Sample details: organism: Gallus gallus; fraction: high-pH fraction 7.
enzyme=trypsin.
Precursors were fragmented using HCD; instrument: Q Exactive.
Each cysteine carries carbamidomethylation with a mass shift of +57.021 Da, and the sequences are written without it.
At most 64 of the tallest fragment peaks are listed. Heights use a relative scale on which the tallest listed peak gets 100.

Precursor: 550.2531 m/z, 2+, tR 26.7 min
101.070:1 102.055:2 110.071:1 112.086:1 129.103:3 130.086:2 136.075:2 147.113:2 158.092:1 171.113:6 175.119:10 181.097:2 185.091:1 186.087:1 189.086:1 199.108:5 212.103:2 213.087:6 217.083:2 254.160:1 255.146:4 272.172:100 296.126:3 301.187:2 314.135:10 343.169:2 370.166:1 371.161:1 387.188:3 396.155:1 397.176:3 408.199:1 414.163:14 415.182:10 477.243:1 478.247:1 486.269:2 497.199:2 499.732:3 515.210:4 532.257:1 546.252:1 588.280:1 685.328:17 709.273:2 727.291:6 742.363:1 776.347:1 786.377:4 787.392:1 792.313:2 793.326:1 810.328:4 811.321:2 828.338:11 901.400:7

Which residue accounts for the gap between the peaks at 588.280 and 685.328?
Between the peaks lies a gap of 97.048, matching proline (P), for which the residue mass is 97.053.

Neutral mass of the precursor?
Result 1098.492 Da; calc: (m/z − 1.00728) × 2.

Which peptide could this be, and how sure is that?
  TPDTPNSDPR 0.99

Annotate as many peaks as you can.
272.172 = y2, 685.328 = y6, 414.163 = int. PNSD, 828.338 = b8, 175.119 = y1, 415.182 = b4, 314.135 = b3, 901.400 = y8, 171.113 = a2, 213.087 = int. PD, 199.108 = b2, 786.377 = y7, 255.146 = y2-NH3, 810.328 = b8-H2O, 397.176 = b4-H2O, 499.732 = y9++, 296.126 = b3-H2O, 387.188 = a4, 181.097 = b2-H2O, 212.103 = int. PN, 217.083 = int. DT, 343.169 = y6++, 185.091 = int. PD-CO, 189.086 = int. DT-CO, 158.092 = y1-NH3, 254.160 = y2-H2O, 588.280 = y5, 112.086 = immonium R-NH3